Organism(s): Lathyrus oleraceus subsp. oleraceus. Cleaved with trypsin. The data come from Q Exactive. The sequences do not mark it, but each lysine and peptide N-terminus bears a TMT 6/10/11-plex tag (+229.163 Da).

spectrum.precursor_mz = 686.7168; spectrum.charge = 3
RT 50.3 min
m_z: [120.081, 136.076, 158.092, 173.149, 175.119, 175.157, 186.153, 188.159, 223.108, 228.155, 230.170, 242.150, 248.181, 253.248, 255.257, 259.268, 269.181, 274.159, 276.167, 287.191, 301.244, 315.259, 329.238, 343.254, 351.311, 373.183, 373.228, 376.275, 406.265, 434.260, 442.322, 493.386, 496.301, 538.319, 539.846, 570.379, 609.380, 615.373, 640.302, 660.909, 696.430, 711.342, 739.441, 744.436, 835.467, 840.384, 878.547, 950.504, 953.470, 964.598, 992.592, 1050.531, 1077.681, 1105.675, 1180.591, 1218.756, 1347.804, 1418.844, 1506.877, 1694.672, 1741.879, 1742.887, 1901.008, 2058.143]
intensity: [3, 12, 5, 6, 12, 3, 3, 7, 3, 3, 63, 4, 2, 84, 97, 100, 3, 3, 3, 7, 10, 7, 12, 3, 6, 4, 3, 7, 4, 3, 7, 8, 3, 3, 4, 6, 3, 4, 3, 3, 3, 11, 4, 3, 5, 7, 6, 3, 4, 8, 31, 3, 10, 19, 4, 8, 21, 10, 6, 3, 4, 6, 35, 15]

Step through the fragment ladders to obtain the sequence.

The 3+ precursor ion, m/z 686.7168, has neutral mass 2057.129 Da.

y ions read from the C-terminal end; the starting point is water plus a proton (19.018):
y1 175.119: +156.101 = R
y2 276.167: +101.048 = T
y? 640.302: +364.135 = an open gap
y? 711.342: +71.040 = A
y? 840.384: +129.042 = E
y? 953.470: +113.086 = L/I
y? 1180.591: +227.121 = a gap, perhaps A + R, or L/I + N, or Q + V
MH+ minus the last y ion: 877.54 = an open gap

b series (read from the N-terminus; start 1.007, a proton):
b1 287.191: +286.184 = G with the terminal +229.16
b2 434.260: +147.069 = F
b4 878.547: +444.287 = a gap, perhaps K(+229.16) + S
b5 992.592: +114.045 = N
b6 1105.675: +113.083 = L/I
b7 1218.756: +113.081 = L/I
b8 1347.804: +129.048 = E
b9 1418.844: +71.040 = A

Partial sequence: GF(444.287 Da)NLLEA(364.135 Da)TR. L = Leu or Ile.

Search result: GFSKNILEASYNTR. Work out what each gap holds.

444.287 = SK(+229.16) (calculated 444.290)
364.135 = SYN (calculated 364.138)
Calculated mass 2057.131 Da; observed 2057.129 Da.

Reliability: 99%
Peak identities:
  120.081 imm. F
  136.076 imm. Y
  158.092 y1-NH3
  175.119 y1
  230.170 intact tag
  276.167 y2
  287.191 b1
  373.183 y3-NH3
  406.265 a2
  434.260 b2
  640.302 y5
  711.342 y6
  744.436 b10-H2O(2+)
  840.384 y7
  878.547 b4
  953.470 y8
  964.598 a5
  992.592 b5
  1077.681 a6
  1105.675 b6
  1180.591 y10
  1218.756 b7
  1347.804 b8
  1418.844 b9
  2058.143 prec